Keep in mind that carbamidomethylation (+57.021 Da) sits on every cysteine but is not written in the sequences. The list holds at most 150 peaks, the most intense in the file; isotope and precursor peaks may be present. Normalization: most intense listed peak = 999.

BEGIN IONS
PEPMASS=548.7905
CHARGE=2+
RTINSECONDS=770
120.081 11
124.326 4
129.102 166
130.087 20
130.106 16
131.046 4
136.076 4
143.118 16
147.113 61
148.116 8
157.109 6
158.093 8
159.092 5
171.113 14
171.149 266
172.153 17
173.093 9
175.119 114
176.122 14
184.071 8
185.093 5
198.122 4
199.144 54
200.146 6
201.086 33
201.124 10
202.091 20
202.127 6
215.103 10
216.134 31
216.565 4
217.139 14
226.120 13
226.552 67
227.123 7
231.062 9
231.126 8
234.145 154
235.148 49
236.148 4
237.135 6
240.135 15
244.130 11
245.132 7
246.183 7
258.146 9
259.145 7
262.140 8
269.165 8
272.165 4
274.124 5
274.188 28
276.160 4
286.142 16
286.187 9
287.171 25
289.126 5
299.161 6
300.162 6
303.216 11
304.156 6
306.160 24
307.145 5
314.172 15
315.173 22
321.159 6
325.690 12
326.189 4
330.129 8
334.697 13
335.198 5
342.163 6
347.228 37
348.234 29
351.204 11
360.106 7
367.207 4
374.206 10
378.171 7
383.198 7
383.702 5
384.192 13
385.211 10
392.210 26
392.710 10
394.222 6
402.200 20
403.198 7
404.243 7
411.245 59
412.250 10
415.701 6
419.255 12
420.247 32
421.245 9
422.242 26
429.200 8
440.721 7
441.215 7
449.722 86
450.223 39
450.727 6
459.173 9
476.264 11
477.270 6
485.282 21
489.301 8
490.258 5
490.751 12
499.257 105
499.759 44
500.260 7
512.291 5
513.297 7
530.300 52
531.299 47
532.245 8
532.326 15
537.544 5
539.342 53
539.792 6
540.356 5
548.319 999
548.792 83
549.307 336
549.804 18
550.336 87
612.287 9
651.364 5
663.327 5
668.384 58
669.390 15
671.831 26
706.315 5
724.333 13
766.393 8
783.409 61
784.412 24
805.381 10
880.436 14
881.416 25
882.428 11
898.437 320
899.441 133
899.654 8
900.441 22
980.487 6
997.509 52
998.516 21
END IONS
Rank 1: VVDDEKHVR
Confidence: 0.99
Other possibilities: -
Calculated monoisotopic mass: 1095.5673 Da
Intensity explained: 40%
Bonds covered: 8 of 8
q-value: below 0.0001
From protein: Response regulator with CheY-like receiver, AAA-type ATPase, and DNA-binding domains (Ferpe_1955, H9UER1)
Protein positions: 6-14
Taxon: Fervidobacterium pennivorans
Specificity: one end was not made by the enzyme
Marked peaks: 175.119 is y1, 274.188 is y2, 411.245 is y3, 539.342 is y4, 668.384 is y5, 334.697 is y5++, 783.409 is y6, 392.210 is y6++, 898.437 is y7, 449.722 is y7++, 997.509 is y8, 499.257 is y8++, 199.144 is b2, 314.172 is b3, 429.200 is b4, 157.109 is y1-H2O, 158.093 is y1-NH3, 394.222 is y3-NH3, 651.364 is y5-NH3, 325.690 is y5-H2O++, 880.436 is y7-H2O, 881.416 is y7-NH3, 440.721 is y7-H2O++, 441.215 is y7-NH3++, 980.487 is y8-NH3, 805.381 is b7-H2O, 403.198 is b7-H2O++, 171.149 is a2, 548.792 is precursor++, 215.103 is internal VD, 231.062 is internal DD, 237.135 is internal HV, 240.135 is internal EK-H2O, 258.146 is internal EK, 330.129 is internal VDD, 360.106 is internal DDE, 459.173 is internal VDDE, 172.153 is a2 iso1, 176.122 is y1 iso1, 200.146 is b2 iso1, 326.189 is y5-H2O++ iso1, 335.198 is y5++ iso1, 392.710 is y6++ iso1, 412.250 is y3 iso1, 450.223 is y7++ iso1, 450.727 is y7++ iso2, 499.759 is y8++ iso1, 500.260 is y8++ iso2, 669.390 is y5 iso1, 784.412 is y6 iso1, 899.441 is y7 iso1, 900.441 is y7 iso2, 998.516 is y8 iso1

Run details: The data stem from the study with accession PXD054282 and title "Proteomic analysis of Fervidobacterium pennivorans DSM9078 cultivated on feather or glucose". Biological source: Fervidobacterium pennivorans DSM 9078. Experimental condition: strain: DSM 9078; genome: CP003260. enzyme=trypsin. Instrument | Orbitrap Exploris 480.